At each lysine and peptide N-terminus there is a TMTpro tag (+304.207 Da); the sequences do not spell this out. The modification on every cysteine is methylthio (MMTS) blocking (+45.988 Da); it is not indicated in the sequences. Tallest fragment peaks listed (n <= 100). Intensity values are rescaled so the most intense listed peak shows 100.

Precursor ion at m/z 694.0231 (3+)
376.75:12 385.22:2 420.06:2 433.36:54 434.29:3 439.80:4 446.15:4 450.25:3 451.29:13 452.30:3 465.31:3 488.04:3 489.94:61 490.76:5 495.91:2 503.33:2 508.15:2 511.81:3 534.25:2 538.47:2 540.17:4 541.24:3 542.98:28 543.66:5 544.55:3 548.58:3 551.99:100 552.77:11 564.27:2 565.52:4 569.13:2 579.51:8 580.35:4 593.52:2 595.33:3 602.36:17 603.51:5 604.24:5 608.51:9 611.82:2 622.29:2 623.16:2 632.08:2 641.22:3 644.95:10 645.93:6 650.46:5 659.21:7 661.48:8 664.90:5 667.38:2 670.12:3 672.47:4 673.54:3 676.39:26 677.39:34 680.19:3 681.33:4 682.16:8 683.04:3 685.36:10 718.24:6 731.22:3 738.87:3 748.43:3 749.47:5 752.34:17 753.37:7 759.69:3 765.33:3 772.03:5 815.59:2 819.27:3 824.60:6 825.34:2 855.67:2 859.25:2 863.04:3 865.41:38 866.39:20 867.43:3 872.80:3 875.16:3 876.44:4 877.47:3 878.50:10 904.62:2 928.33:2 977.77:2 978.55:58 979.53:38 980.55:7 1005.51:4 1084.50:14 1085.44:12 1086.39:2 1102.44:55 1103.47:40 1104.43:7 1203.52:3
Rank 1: DNFALIPEGTN(deam)GIEER (55%); something unlisted (45%)
Measured neutral mass: 2079.047 Da
Assignments: 551.99 [y10 2+]; 489.94 [b6 2+]; 978.55 [b6]; 1102.44 [y10]; 433.36 [y3 or b5 2+]; 1103.47 [y10 13C]; 979.53 [b6 13C]; 865.41 [b5]; 866.39 [b5 13C]; 752.34 [b4]; 376.75 [b4 2+]; 608.51 [y11 2+]; 682.16 [b10 2+]; 753.37 [b4 13C]; 718.24 [y6]; 1005.51 [y9]; 876.44 [y8]; 681.33 [b3]; 819.27 [y7]; 534.25 [b2]

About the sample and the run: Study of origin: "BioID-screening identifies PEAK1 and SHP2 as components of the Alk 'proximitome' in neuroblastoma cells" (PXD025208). The sample is from Homo sapiens. Conditions of this sample: strain: neuroblastoma cell line expressing inducible ALK-BirA*; material: cells; extract: streptavidin pull-down of biotinylated proteins. The sample was digested using trypsin. Measured on Orbitrap Fusion Lumos (CID). Fragment tolerance: 0.5 m/z.